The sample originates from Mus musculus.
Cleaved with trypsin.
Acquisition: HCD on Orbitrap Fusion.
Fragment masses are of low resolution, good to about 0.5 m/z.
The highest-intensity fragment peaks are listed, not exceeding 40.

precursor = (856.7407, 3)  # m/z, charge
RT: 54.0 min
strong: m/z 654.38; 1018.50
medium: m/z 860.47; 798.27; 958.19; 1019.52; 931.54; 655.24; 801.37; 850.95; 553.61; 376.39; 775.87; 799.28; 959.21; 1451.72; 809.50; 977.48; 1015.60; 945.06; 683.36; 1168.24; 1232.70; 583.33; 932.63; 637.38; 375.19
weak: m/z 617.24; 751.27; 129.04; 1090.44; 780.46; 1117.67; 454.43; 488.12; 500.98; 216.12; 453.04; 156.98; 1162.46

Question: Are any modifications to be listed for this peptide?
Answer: Negative.

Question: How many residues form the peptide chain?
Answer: 23 residues in total.

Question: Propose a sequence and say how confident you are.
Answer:
  LRALEAPPEEDDDVSANEELAER 0.99

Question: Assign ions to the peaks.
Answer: 654.38 -> b6, 1018.50 -> y9, 860.47 -> y7, 958.19 -> y17²⁺, 1019.52 -> y9 iso1, 931.54 -> y8, 655.24 -> b6 iso1, 850.95 -> parent-H2O³⁺, 376.39 -> b7²⁺, 775.87 -> b14²⁺, 1451.72 -> b13, 977.48 -> b9, 1232.70 -> y11, 583.33 -> b5, 932.63 -> y8 iso1, 637.38 -> b6-NH3, 375.19 -> y3, 617.24 -> y5 or y11²⁺, 751.27 -> b7, 1117.67 -> y10, 454.43 -> b4, 488.12 -> y4

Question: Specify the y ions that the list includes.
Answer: y3, y4, y7, y8, y9, y10, y11 and y17.

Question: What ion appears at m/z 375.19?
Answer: At m/z 375.19: y3, corresponding to the last 3 residues (AER), charge 1+.

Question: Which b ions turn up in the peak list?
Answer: b4, b5, b6, b7, b9, b13 and b14.